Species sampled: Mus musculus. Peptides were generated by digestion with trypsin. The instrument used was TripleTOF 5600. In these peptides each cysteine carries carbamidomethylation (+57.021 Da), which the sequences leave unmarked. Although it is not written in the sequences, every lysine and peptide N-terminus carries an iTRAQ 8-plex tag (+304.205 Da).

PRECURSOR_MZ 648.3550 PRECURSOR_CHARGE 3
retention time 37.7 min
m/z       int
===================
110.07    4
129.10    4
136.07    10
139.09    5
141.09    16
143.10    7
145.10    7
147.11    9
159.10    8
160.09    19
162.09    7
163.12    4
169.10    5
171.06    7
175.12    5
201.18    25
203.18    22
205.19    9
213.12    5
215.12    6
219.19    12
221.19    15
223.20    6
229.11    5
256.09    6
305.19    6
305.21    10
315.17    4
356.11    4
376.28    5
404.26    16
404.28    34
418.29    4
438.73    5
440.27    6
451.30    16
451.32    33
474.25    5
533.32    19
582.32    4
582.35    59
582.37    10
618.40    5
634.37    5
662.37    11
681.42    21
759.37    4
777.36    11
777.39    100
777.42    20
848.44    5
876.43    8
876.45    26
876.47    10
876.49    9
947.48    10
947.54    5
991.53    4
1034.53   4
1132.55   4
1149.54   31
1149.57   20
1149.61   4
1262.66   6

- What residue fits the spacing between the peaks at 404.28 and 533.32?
  Between the peaks lies a gap of 129.04, matching glutamate (E), for which the residue mass is 129.04.

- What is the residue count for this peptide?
  Number of residues: 12.

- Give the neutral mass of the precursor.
  With 1.00728 as the proton mass, (m/z − 1.00728) × 3 = 1942.043 Da.

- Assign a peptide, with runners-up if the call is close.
  VEEDVASDLVMK, probability 99%

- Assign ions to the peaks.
  451.32 y1
582.35 y2
681.42 y3
404.28 b1
533.32 b2
662.37 b3
777.39 b4
876.47 b5
1034.53 b7
1149.57 b8
1262.66 b9
759.37 b4-H2O
376.28 a1
634.37 a3
305.21 intact tag

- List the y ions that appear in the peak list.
  y1, y2 and y3.

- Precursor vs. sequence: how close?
  The mass error is -5.7 ppm, as the calculated m/z is 648.3587.

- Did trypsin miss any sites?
  None.